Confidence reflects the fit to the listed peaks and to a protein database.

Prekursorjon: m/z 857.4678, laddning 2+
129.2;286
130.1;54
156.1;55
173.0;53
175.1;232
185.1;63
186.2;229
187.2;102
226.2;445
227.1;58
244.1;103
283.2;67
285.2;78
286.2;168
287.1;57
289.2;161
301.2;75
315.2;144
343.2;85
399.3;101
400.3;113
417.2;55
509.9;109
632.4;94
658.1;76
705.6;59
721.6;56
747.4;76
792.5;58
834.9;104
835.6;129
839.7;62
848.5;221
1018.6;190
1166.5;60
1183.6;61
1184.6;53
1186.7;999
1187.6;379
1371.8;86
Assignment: ATAVGKPAPEGFLAAASR
Probability: 0.90
PTMs: none
Calculated mass: 1712.9210 Da
Precursor mass error: +0.0 ppm
From protein: HAD-superfamily hydrolase, subfamily IIA (MSMEI_0846, I7G2K2)
Residues: 184-201
Species: Mycolicibacterium smegmatis
What each peak is:
129.2;286 = ?
130.1;54 = ?
156.1;55 = b2-NH3
173.0;53 = b2
175.1;232 = y1
185.1;63 = ?
186.2;229 = ?
187.2;102 = ?
226.2;445 = b3-H2O
227.1;58 = ?
244.1;103 = b3
283.2;67 = ?
285.2;78 = ?
286.2;168 = ?
287.1;57 = ?
289.2;161 = ?
301.2;75 = ?
315.2;144 = a4 or y3-H2O
343.2;85 = b4
399.3;101 = ?
400.3;113 = b5
417.2;55 = ?
509.9;109 = y10^2+
632.4;94 = ?
658.1;76 = y13^2+
705.6;59 = ?
721.6;56 = ?
747.4;76 = ?
792.5;58 = y8
834.9;104 = ?
835.6;129 = ?
839.7;62 = ?
848.5;221 = precursor-H2O^2+
1018.6;190 = y10
1166.5;60 = ?
1183.6;61 = ?
1184.6;53 = ?
1186.7;999 = y12
1187.6;379 = y12 iso1
1371.8;86 = y14

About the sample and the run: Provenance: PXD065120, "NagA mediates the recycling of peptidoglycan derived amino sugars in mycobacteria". Material from Mycolicibacterium smegmatis was analysed. The sample: material: whole cells; medium: Middlebrook 7H9; time: mid-exponential phase (OD600 0.8); genotype: wild type. Digestion protease: trypsin. Recorded on Orbitrap Fusion. Fragments were measured at unit resolution, so match them within 0.5 m/z.